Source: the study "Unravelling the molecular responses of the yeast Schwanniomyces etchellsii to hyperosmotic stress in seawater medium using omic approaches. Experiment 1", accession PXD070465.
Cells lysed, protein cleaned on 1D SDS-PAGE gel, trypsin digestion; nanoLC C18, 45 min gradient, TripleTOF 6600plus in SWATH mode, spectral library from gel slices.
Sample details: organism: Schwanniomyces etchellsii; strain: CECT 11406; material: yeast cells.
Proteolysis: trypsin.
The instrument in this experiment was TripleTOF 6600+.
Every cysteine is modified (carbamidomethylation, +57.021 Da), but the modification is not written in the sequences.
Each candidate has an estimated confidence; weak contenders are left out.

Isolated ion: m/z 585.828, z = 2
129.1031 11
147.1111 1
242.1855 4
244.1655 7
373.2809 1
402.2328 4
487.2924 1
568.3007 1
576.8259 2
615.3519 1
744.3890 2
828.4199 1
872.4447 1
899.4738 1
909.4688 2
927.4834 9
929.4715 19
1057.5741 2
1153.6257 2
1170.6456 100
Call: LKGQEQGSVPK
Probability: 99%
Theoretical neutral mass: 1169.6404 Da
Share of listed intensity explained: 95%
Backbone bonds with an ion: 9 of 10
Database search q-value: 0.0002
Precursor neutral mass: 1169.641 Da
Annotated peaks: [(1170.65, "p"), (929.47, "y9"), (129.10, "y1-H2O"), (927.48, "b9"), (244.17, "y2"), (242.19, "b2"), (1057.57, "y10"), (909.47, "b9-H2O"), (744.39, "y7"), (576.83, "p-H2O^2"), (147.11, "y1"), (615.35, "y6"), (872.44, "y8"), (828.42, "b8"), (487.29, "y5")]